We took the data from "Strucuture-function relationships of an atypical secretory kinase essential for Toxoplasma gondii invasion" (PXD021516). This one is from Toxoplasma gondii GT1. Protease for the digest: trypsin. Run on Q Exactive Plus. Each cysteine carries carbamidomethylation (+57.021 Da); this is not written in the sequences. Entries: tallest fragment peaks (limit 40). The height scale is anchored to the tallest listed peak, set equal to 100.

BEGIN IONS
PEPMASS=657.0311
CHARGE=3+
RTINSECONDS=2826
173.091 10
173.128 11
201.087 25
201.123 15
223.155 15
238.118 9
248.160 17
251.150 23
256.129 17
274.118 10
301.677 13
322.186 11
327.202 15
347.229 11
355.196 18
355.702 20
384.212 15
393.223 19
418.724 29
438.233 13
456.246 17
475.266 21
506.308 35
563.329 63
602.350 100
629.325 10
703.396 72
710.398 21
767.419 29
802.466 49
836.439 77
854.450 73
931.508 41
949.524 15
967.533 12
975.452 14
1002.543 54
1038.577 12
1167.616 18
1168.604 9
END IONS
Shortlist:
  HLAALGFGSIAEVTPSAVTK, probability 99%
Precursor error: +1.7 ppm
Matched intensity: 92%
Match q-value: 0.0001
Source protein: Leucyl aminopeptidase LAP (TGGT1_290670, S7UP88)
Precursor neutral mass: 1968.071 Da
Fragment assignments:
| m/z | ion |
|---|---|
| 173.091 | internal-AE-CO |
| 201.087 | internal-AE |
| 201.123 | y_4-NH3²⁺ |
| 223.155 | a_2 |
| 238.118 | internal-PSA-H2O |
| 248.160 | y_2 |
| 251.150 | b_2 |
| 256.129 | internal-PSA |
| 301.677 | y_6²⁺ |
| 322.186 | b_3 |
| 347.229 | y_3 |
| 355.196 | internal-PSAV |
| 355.702 | b_7²⁺ |
| 384.212 | b_8²⁺ |
| 393.223 | b_4 |
| 418.724 | b_9-H2O²⁺ |
| 456.246 | internal-PSAVT |
| 475.266 | b_10-H2O²⁺ |
| 506.308 | b_5 |
| 563.329 | b_6 |
| 602.350 | y_6 |
| 703.396 | y_7 |
| 710.398 | b_7 |
| 767.419 | b_8 |
| 802.466 | y_8 |
| 836.439 | b_9-H2O |
| 854.450 | b_9 |
| 931.508 | y_9 |
| 949.524 | b_10-H2O |
| 967.533 | b_10 |
| 1002.543 | y_10 |
| 1038.577 | b_11 |
| 1167.616 | b_12 |